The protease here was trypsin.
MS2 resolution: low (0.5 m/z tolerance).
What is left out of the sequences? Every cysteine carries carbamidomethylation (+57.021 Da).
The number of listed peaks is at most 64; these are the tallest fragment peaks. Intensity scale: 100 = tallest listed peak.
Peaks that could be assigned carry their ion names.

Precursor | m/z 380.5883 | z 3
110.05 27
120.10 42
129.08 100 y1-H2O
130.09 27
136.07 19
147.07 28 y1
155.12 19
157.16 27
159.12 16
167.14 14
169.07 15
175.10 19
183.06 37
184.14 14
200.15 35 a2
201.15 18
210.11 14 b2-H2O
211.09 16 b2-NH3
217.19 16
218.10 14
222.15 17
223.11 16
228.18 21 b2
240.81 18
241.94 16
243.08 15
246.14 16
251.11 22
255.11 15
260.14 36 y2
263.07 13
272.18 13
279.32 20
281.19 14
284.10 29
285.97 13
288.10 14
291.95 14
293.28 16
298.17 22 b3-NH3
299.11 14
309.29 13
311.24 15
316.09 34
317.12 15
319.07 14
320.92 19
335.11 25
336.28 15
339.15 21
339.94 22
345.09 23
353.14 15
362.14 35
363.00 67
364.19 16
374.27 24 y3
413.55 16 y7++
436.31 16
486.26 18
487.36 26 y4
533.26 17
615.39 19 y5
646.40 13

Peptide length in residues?
Length: 10 residues.

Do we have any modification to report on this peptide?
None.

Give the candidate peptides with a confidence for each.
KVSPIKINLK [99%]

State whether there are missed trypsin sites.
2, after K1 and K6.

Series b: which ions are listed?
b2.

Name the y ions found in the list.
y1, y2, y3, y4, y5 and y7.

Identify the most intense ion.
At m/z 129.08: y1-H2O, corresponding to the last residue (K), charge 1+ after loss of water.